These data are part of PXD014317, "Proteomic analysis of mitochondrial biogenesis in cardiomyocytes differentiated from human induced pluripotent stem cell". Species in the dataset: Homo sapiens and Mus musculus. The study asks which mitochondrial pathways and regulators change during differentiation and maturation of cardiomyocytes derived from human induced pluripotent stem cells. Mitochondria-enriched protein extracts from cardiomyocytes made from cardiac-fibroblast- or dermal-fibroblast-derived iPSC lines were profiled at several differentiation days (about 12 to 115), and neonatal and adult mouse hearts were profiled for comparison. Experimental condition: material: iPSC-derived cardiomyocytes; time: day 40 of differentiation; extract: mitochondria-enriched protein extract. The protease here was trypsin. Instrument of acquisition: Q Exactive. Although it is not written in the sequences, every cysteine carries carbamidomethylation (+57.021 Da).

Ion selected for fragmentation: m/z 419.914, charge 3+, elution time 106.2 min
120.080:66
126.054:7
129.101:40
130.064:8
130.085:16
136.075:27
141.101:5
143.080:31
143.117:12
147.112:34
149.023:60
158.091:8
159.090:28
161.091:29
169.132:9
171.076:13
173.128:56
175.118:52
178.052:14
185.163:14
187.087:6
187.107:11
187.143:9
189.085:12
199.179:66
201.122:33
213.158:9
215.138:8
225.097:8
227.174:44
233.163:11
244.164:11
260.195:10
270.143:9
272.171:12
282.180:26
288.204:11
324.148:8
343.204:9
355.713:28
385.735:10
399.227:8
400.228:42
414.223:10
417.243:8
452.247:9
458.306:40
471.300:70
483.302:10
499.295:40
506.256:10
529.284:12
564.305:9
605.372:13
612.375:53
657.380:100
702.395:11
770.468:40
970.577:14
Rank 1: STVSLIWARPK, 99%
Modified residues: none
Explained intensity: 32%
Backbone bonds with an ion: 7 of 10
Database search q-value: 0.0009
From protein: Titin (TTN, Q8WZ42)
Species: Homo sapiens
Measured neutral mass: 1256.720 Da
Residues the ladder does not order: S1-T2, S4-L5, A8-R9
Peaks accounted for: 129.101 -> y1-H2O | 130.085 -> y1-NH3 | 147.112 -> y1 | 159.090 -> imm. W | 161.091 -> a2 | 171.076 -> b2-H2O | 189.085 -> b2 | 244.164 -> y2 | 270.143 -> b3-H2O | 385.735 -> y6²⁺ | 414.223 -> int WAR | 471.300 -> y4 | 657.380 -> y5 | 770.468 -> y6 | 970.577 -> y8